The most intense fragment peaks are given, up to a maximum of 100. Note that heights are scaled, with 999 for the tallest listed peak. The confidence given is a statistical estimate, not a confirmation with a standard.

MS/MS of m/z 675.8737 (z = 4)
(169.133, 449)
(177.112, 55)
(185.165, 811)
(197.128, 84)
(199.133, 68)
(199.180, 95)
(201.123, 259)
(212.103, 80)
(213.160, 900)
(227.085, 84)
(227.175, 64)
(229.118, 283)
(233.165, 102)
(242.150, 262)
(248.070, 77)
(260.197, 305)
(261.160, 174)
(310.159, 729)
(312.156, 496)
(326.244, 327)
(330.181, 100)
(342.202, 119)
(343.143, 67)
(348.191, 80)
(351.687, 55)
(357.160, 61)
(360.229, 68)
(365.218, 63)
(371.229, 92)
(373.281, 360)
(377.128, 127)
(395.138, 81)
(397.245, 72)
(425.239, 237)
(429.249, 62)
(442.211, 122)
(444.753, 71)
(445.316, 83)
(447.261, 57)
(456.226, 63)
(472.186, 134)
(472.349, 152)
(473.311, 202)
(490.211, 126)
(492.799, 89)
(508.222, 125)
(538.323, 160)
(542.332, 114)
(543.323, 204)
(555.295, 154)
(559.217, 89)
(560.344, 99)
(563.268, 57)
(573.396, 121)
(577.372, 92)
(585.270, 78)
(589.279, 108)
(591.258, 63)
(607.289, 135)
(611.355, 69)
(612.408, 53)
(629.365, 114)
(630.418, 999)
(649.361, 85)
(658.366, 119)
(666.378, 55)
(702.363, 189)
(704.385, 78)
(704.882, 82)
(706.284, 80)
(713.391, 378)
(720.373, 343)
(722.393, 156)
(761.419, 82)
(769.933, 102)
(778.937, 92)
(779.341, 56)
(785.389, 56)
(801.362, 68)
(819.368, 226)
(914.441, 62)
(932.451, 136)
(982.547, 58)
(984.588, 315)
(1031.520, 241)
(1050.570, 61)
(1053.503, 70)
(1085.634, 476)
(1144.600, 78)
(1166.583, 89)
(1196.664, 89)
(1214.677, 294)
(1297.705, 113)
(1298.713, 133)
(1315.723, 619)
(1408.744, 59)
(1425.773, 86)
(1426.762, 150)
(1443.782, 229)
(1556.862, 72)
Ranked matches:
1) IVIFSC[Carbamidomethyl]PVDIIQTETK[Biotin]GTVLIK (highly likely, 90%)
Modified residues: carbamidomethylation on C6 and biotinylation on K16 | Elemental formula: C123H206N28O35S2 | Precursor mass error: +0.6 ppm | Intensity explained: 78% | Cleavages seen: 17 of 21 | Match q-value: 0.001 | Taxon: Drosophila melanogaster | Measured neutral mass: 2699.466 Da | Stretches of unproven order: I1-V2, P7-D9, I21-K22
Fragment ions: 169.133 = int PV-CO; 185.165 = a2+; 197.128 = int PV; 199.180 = int II-CO; 201.123 = int TV; 213.160 = b2+; 227.175 = int II; 229.118 = int DI; 233.165 = int IF-CO; 242.150 = int IQ; 248.070 = int SC[Carbamidomethyl]; 260.197 = y2+; 261.160 = int IF; 312.156 = int PVD; 326.244 = b3+; 330.181 = int IFS-H2O; 342.202 = int DII; 348.191 = int IFS; 357.160 = int C[Carbamidomethyl]PV; 360.229 = int VIF; 371.229 = int GTVL; 373.281 = y3+; 377.128 = int FSC[Carbamidomethyl]-H2O; 395.138 = int FSC[Carbamidomethyl]; 425.239 = int PVDI; 445.316 = a4+; 447.261 = int VIFS; 456.226 = int TK[Biotin]; 472.186 = int C[Carbamidomethyl]PVD; 472.349 = y4+; 473.311 = b4+; 492.799 = y7++; 508.222 = int IFSC[Carbamidomethyl]; 538.323 = int PVDII; 542.332 = b5-H2O+; 543.323 = y8++; 560.344 = b5+; 573.396 = y5+; 585.270 = int ETK[Biotin]; 612.408 = y6-H2O+; 630.418 = y6+; 649.361 = y10-H2O++; 658.366 = y10++; 666.378 = int PVDIIQ; 702.363 = b6-H2O+; 713.391 = y11-H2O++; 720.373 = b6+; 722.393 = y11++; 769.933 = y12-H2O++; 778.937 = y12++; 982.547 = y16-NH3++; 984.588 = y7+; 1031.520 = b9+; 1085.634 = y8+; 1144.600 = b10+; 1196.664 = y9-H2O+; 1214.677 = y9+; 1297.705 = y10-H2O+; 1298.713 = y10-NH3+; 1315.723 = y10+; 1425.773 = y11-H2O+; 1426.762 = y11-NH3+; 1443.782 = y11+; 1556.862 = y12+

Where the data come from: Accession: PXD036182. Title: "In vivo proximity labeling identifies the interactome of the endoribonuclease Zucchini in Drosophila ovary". The sample was obtained from Drosophila melanogaster. Recorded for this sample: material: ovary; extract: streptavidin-enriched biotinylated peptides. Proteins were subjected to digestion with trypsin. Spectra were acquired by HCD fragmentation; the instrument was Orbitrap Eclipse.